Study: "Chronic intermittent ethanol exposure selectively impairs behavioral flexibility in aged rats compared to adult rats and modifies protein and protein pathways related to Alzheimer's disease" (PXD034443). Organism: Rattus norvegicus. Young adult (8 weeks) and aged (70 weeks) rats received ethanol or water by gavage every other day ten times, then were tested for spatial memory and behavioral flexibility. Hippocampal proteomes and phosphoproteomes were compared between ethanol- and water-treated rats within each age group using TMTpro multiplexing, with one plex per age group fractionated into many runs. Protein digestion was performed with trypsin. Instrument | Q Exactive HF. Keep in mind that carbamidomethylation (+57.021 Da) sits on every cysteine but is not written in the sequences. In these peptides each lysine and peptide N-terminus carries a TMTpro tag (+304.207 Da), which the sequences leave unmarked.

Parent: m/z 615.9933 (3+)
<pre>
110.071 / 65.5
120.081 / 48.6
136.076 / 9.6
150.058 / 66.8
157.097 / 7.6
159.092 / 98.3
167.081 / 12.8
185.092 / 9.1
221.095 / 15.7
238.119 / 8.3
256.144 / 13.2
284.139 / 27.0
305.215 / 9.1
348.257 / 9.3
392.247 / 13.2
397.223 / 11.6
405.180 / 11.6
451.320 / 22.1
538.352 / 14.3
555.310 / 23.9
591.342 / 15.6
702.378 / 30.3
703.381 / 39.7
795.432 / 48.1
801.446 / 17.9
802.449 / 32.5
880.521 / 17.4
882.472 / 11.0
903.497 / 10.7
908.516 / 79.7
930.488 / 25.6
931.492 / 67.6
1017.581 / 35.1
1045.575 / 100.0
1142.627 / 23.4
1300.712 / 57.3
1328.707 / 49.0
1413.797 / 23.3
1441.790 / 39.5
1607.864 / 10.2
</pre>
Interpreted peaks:
* 110.07 = Imm-H
* 120.08 = Imm-F
* 150.06 = y1
* 157.10 = int(PS-CO)
* 159.09 = Imm-W
* 167.08 = int(PS-H2O)
* 185.09 = int(PS)
* 221.10 = y2
* 256.14 = int(PW-CO)
* 284.14 = int(PW)
* 305.22 = whole tag
* 392.25 = b1
* 397.22 = int(PWL)
* 405.18 = y4
* 591.34 = b3
* 795.43 = b5
* 880.52 = a6
* 908.52 = b6
* 1017.58 = a7
* 1045.58 = b7
* 1142.63 = b8
* 1300.71 = a9
* 1328.71 = b9
* 1413.80 = a10
* 1441.79 = b10
* 1607.86 = b12-H2O
Best hit: SAQFGLHPWLPSAM
Estimated probability: 99%
Modifications: only the fixed ones; Calculated mass: 1844.9568 Da; Mass error: +0.7 ppm; Matched intensity: 74%; Bonds covered: 10 of 13; Specificity: one end was not made by the enzyme; Residues whose order the peaks leave open: A2-Q3, F4-G5, P11-S12